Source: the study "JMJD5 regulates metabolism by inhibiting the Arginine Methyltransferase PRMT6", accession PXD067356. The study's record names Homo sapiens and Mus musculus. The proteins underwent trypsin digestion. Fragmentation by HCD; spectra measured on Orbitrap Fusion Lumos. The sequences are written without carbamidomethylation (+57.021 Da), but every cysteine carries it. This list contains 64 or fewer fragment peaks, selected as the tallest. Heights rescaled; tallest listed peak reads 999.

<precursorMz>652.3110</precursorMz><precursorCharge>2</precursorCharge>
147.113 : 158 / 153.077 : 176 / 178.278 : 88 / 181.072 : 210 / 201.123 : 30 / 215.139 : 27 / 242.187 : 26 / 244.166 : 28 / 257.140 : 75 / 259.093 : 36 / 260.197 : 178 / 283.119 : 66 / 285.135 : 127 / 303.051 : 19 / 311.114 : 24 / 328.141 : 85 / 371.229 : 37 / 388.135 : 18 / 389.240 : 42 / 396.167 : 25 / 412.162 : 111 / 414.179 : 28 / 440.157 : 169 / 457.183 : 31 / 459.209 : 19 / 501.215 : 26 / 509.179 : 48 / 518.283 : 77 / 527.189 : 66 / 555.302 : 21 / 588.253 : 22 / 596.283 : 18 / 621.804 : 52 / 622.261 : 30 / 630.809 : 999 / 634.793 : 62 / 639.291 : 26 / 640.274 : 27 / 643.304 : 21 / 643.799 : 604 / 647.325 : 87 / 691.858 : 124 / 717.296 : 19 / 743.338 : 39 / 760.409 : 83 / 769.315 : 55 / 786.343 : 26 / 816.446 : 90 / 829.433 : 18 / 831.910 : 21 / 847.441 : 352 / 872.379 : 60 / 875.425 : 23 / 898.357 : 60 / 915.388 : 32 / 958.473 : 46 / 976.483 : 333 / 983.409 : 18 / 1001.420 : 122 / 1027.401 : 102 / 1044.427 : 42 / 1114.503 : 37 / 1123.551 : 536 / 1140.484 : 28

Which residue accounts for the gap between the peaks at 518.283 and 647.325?
The distance between the peaks is 129.042, which fits the residue mass of glutamate (E), 129.043.

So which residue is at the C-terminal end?
That is lysine (K).

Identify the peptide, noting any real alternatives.
1. [Carbamyl]-HFESLEEELK: 0.90

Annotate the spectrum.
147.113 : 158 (y1) / 153.077 : 176 (a1) / 178.278 : 88 (?) / 181.072 : 210 (b1) / 201.123 : 30 (int. SL) / 215.139 : 27 (?) / 242.187 : 26 (y2-H2O) / 244.166 : 28 (?) / 257.140 : 75 (?) / 259.093 : 36 (int. EE) / 260.197 : 178 (y2) / 283.119 : 66 (?) / 285.135 : 127 (?) / 303.051 : 19 (?) / 311.114 : 24 (?) / 328.141 : 85 (b2) / 371.229 : 37 (y3-H2O) / 388.135 : 18 (int. EEE) / 389.240 : 42 (y3) / 396.167 : 25 (?) / 412.162 : 111 (?) / 414.179 : 28 (?) / 440.157 : 169 (?) / 457.183 : 31 (b3) / 459.209 : 19 (int. ESLE) / 501.215 : 26 (?) / 509.179 : 48 (?) / 518.283 : 77 (y4) / 527.189 : 66 (?) / 555.302 : 21 (?) / 588.253 : 22 (?) / 596.283 : 18 (?) / 621.804 : 52 (?) / 622.261 : 30 (?) / 630.809 : 999 (?) / 634.793 : 62 (?) / 639.291 : 26 (b5-H2O) / 640.274 : 27 (?) / 643.304 : 21 (p-H2O^2) / 643.799 : 604 (p-NH3^2) / 647.325 : 87 (y5) / 691.858 : 124 (?) / 717.296 : 19 (?) / 743.338 : 39 (?) / 760.409 : 83 (y6) / 769.315 : 55 (?) / 786.343 : 26 (b6) / 816.446 : 90 (?) / 829.433 : 18 (y7-H2O) / 831.910 : 21 (?) / 847.441 : 352 (y7) / 872.379 : 60 (?) / 875.425 : 23 (?) / 898.357 : 60 (?) / 915.388 : 32 (b7) / 958.473 : 46 (y8-H2O) / 976.483 : 333 (y8) / 983.409 : 18 (?) / 1001.420 : 122 (?) / 1027.401 : 102 (?) / 1044.427 : 42 (b8) / 1114.503 : 37 (?) / 1123.551 : 536 (y9) / 1140.484 : 28 (?)